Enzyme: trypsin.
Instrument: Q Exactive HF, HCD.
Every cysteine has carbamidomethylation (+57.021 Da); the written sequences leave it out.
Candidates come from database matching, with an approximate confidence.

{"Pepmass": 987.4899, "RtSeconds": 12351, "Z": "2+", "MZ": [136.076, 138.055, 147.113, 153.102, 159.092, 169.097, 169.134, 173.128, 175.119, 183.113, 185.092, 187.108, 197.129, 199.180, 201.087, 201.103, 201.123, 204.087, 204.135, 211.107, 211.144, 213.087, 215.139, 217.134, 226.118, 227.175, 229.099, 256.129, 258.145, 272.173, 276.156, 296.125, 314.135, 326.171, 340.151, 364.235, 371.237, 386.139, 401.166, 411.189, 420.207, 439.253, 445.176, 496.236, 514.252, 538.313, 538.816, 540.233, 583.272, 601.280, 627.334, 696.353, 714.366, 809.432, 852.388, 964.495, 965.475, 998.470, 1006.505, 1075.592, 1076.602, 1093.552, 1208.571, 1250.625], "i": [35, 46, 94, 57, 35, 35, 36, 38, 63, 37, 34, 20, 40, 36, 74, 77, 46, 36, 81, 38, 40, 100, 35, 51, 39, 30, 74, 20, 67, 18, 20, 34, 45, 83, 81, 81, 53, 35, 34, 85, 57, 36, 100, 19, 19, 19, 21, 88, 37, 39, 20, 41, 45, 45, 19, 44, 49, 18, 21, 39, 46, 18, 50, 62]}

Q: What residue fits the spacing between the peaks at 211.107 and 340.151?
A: Peak-to-peak difference 129.044; matches glutamate (E), residue mass 129.043.

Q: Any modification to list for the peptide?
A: Yes, the following: cyclisation to pyroglutamate on the N-terminus.

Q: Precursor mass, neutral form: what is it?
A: (m/z − 1.00728) × 2 = 1972.965 Da.

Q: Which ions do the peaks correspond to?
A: y(1) (147.11) | y(2) (204.14) | y(4) (420.21) | y(8) (852.39) | y(9) (965.48) | y(10) (1093.55) | y(11) (1208.57) | b(2) (211.11) | b(3) (340.15) | b(4) (411.19) | b(5) (540.23) | y(2)-NH3 (187.11) | a(2) (183.11)

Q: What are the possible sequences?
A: (-17.03)-QVEAELIDKLDSMVSEGK
Certainty: 99%
Other possibilities: none

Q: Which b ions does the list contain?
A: b2, b3, b4 and b5.

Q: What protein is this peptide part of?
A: Dedicator of cytokinesis 3 (DOCK3, A0ABI8ANK4), residues 1134 to 1151.

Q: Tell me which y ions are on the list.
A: y1, y2, y4, y8, y9, y10 and y11.